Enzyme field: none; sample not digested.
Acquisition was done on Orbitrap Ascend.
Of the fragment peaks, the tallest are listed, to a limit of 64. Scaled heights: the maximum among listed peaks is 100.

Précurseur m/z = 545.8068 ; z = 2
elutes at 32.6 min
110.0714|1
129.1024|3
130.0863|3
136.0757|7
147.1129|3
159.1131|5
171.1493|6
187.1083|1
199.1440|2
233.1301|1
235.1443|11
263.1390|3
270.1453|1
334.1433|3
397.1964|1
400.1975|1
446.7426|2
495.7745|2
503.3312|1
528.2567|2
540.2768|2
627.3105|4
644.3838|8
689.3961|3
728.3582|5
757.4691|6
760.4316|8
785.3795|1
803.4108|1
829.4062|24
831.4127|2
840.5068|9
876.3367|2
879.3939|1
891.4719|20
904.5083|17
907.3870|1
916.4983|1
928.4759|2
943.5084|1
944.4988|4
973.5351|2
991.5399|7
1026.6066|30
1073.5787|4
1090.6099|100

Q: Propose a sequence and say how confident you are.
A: SVM[+15.9949]LGGRNIK (prob. 0.99)

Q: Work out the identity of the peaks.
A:
m/z 1090.6099: parent
m/z 904.5083: y(8)
m/z 840.5068: y(8)-CH4SO
m/z 644.3838: y(6)
m/z 757.4691: y(7)
m/z 159.1131: a(2)
m/z 944.4988: b(9)
m/z 129.1024: y(1)-H2O
m/z 147.1129: y(1)
m/z 130.0863: y(1)-NH3
m/z 334.1433: b(3)
m/z 831.4127: b(8)
m/z 916.4983: a(9)
m/z 270.1453: b(3)-CH4SO
m/z 187.1083: b(2)
Likely also present: VVMAADRSLK (2+), giving b(2) 199.1440, y(4) 503.3312, y(6) 689.3961, y(7) 760.4316, y(8) 891.4719, b(9) 943.5084